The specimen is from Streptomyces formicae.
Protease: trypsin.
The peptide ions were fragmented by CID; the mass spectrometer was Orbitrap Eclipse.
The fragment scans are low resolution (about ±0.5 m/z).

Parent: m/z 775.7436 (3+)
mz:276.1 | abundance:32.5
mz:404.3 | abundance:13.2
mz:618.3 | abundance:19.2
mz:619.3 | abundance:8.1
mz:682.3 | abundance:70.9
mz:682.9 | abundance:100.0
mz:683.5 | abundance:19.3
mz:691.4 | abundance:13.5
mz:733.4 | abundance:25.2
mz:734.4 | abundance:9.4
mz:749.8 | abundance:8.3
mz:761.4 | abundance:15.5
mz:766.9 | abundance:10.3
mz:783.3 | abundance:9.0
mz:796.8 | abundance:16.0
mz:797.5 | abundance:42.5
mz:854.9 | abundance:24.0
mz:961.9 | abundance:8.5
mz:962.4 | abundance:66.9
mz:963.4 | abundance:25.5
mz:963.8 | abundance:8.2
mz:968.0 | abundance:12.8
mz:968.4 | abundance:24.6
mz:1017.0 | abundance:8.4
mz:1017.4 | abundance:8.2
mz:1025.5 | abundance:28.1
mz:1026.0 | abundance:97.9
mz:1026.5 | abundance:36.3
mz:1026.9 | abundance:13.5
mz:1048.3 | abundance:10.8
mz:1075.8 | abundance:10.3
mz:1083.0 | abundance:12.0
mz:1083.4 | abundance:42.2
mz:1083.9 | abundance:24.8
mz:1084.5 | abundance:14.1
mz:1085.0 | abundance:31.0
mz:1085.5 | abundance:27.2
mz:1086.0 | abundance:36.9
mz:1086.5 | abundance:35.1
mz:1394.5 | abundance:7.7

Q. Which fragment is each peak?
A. 276.1 -> y2 +TR | 761.4 -> y7 | 682.3 -> y10(2+) +GK[+304.2071]L | 796.8 -> y12(2+) +ND | 854.9 -> y13(2+) +D | 961.9 -> y15(2+) +VD | 404.3 -> b1 +[+304.2071]-V | 618.3 -> b3 +VD | 733.4 -> b4 +D | 962.4 -> b6 +ND | 783.3 -> b9(2+) +GK[+304.2071]L | 968.4 -> b13(2+) | 1026.0 -> b14(2+) +D | 1017.0 -> b14-NH3(2+) or b14-H2O(2+) | 619.3 -> b3 M+1 | 734.4 -> b4 M+1 | 963.4 -> b6 M+1

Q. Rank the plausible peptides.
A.
#1 [+304.2071]-VVDDNDGK[+304.2071]LPTGDDTR (prob. 99%)

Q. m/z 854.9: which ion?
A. Assignment for m/z 854.9: y13(2+), i.e. the last 13 residues (DNDGKLPTGDDTR), charge 2+.

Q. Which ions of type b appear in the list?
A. b1, b3, b4, b6, b9, b13 and b14.